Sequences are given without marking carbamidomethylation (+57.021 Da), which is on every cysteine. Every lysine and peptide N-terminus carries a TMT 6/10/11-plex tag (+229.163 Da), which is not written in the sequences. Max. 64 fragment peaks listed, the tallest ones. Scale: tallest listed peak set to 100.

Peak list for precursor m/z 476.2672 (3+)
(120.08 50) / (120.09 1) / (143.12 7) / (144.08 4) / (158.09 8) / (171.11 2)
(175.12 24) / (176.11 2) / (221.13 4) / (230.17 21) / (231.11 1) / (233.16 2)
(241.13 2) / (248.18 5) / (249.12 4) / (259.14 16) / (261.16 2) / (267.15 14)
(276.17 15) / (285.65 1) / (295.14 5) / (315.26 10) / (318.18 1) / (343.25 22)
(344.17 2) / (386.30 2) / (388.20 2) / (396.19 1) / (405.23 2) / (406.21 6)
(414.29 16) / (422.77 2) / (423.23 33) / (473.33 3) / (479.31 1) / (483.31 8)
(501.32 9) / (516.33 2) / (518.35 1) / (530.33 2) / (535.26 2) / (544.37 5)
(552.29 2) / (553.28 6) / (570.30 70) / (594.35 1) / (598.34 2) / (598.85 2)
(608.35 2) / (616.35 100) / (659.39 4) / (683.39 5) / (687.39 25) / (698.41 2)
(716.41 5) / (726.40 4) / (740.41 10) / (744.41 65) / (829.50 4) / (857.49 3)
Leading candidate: LASDAGIFFTR (99%)
Modified residues: only the fixed ones | Bonds covered: 10 of 10 | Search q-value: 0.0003 | Observed mass: 1425.780 Da | Order not fixed by the main ion series: none
Fragment assignments: 120.08: immonium F, 143.12: int. GI-28, 158.09: y1-17, 171.11: int. GI, 175.12: y1, 221.13: int. FT-28, 230.17: cleaved tag, 231.11: int. FT-18, 233.16: int. IF-28, 249.12: int. FT, 259.14: y2-17, 261.16: int. IF, 267.15: int. FF-28, 276.17: y2, 285.65: y4^2, 295.14: int. FF, 315.26: a1, 318.18: int. GIF, 343.25: b1, 386.30: a2, 396.19: int. FFT, 405.23: y3-18, 406.21: y3-17, 414.29: b2, 423.23: y3, 473.33: a3, 483.31: b3-18, 501.32: b3, 552.29: y4-18, 553.28: y4-17, 570.30: y4, 598.34: b4-18, 616.35: b4, 659.39: a5, 683.39: y5, 687.39: b5, 716.41: a6, 726.40: b6-18, 740.41: y6, 744.41: b6, 829.50: a7, 857.49: b7

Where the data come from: The sample was taken from Homo sapiens. The sample: material: lung tissue; clinical group: never-smoker lung adenocarcinoma without EGFR or ALK alteration; extract: tryptic peptides, high-pH reversed-phase fraction, global proteome; fraction: 14. enzyme=trypsin. Spectra were acquired by HCD fragmentation; the instrument was Q Exactive.